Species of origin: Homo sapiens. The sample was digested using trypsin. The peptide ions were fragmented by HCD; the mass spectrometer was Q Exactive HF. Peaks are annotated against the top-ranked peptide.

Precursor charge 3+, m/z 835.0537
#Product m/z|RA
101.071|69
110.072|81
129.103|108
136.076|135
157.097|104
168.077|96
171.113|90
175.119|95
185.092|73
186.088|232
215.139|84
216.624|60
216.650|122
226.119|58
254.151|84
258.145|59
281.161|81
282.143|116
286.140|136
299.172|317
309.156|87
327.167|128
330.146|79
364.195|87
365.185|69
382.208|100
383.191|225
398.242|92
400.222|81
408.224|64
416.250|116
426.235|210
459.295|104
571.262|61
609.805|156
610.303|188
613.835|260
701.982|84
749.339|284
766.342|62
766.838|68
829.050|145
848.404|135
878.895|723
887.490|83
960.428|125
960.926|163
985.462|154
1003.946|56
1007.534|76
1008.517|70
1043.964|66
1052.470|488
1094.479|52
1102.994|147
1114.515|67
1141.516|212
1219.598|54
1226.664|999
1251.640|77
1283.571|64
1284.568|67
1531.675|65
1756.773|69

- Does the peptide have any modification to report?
  Yes - carbamidomethylation on C21.

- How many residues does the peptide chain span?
  22 residues.

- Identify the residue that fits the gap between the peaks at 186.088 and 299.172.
  The peaks are 113.084 apart, matching leucine or isoleucine (L/I) with residue mass 113.084.

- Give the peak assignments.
  y1 +R: 175.119
y2++ +C(cam): 168.077
y6: 749.339
y7 +V: 848.404
y8 +H: 985.462
y9 +E: 1114.515
y13: 1531.675
y13++: 766.342
y15 +PQ: 1756.773
y15++: 878.895
y16++ +Y: 960.428
y17++ +S: 1003.946
y18++ +P: 1052.470
y19++ +T: 1102.994
b2 +QG: 186.088
b3 +I: 299.172
b4 +T: 400.222
y10-NH3: 1283.571
y18-NH3++: 1043.964
y19-NH3++: 1094.479
b3-H2O: 281.161
b3-NH3: 282.143
b4-H2O: 382.208
b4-NH3: 383.191
a1: 101.071
precursor-H2O+++: 829.050
int PS-CO: 157.097
int PS: 185.092
int IT: 215.139
int PQ: 226.119
int TPS: 286.140
H immonium: 110.072
Y immonium: 136.076
y13++ isotope: 766.838
y16++ isotope: 960.926
y10-NH3 isotope: 1284.568

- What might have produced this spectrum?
  - QGITPSYPQGSSWEHVSNNVC(cam)R (prob. 0.99)
Apparently also in the isolation window: GLSSVPEIAEVEPSKK [z=2] - b2 171.113, b3 258.145, y4 459.295, y8 887.490, y11 1226.664